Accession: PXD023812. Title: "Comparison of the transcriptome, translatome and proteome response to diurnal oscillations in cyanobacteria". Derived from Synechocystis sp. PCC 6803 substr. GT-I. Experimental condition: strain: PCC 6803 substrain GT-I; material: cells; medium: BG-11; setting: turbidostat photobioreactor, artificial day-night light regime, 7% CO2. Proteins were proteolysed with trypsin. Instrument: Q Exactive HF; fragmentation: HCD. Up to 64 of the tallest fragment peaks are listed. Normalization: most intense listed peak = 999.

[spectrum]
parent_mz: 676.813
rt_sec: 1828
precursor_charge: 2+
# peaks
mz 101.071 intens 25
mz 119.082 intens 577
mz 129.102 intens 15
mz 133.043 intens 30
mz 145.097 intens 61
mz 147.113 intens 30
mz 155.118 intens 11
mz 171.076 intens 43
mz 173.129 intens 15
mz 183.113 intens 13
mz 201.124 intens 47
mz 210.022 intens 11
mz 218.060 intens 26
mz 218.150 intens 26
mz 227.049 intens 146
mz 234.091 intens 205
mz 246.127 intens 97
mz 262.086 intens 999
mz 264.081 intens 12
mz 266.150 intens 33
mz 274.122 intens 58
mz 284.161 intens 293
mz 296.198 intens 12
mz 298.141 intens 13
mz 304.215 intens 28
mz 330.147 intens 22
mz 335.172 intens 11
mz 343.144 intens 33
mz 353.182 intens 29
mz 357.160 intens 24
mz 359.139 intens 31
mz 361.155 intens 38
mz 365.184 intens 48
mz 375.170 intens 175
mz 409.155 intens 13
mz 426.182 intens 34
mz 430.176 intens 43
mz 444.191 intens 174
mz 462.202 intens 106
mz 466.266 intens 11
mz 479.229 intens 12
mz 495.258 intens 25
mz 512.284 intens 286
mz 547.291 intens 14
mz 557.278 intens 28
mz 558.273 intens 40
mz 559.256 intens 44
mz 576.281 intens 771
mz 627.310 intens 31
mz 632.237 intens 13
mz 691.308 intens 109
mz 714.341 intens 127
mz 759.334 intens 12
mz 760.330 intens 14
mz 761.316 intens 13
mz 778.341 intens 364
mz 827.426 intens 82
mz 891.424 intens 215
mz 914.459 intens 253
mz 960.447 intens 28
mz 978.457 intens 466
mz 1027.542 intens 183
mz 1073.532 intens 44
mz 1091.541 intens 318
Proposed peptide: TC(cam)LSLSDPNM(ox)AK, confident
PTMs: carbamidomethylation on C2 and oxidation on M10 | Chemical formula: C54H93N15O21S2 | Calculated monoisotopic mass: 1351.6112 Da | Cleavages seen: 10 of 11 | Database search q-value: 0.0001 | Protein: Uncharacterized sugar kinase slr0537 (slr0537, Q55480) | Residues: 187-198 | Species: Synechocystis sp. | Neutral mass: 1351.611 Da | Stretches of unproven order: T1-C2
Ion assignments:
147.11 → y1
218.15 → y2
365.18 → y3
479.23 → y4
576.28 → y5
691.31 → y6
778.34 → y7
891.42 → y8
978.46 → y9
1091.54 → y10
262.09 → b2
375.17 → b3
462.20 → b4
129.10 → y1-H2O
201.12 → y2-NH3
512.28 → y5-CH4SO
559.26 → y5-NH3
627.31 → y6-CH4SO
714.34 → y7-CH4SO
760.33 → y7-H2O
761.32 → y7-NH3
827.43 → y8-CH4SO
914.46 → y9-CH4SO
960.45 → y9-H2O
1027.54 → y10-CH4SO
1073.53 → y10-H2O
357.16 → b3-H2O
444.19 → b4-H2O
557.28 → b5-H2O
759.33 → b7-H2O
234.09 → a2
246.13 → internal-C(cam)L-CO
274.12 → internal-C(cam)L
343.14 → internal-C(cam)LS-H2O
359.14 → internal-PNM(ox)
361.16 → internal-C(cam)LS
430.18 → internal-PNM(ox)A
133.04 → immonium C(cam)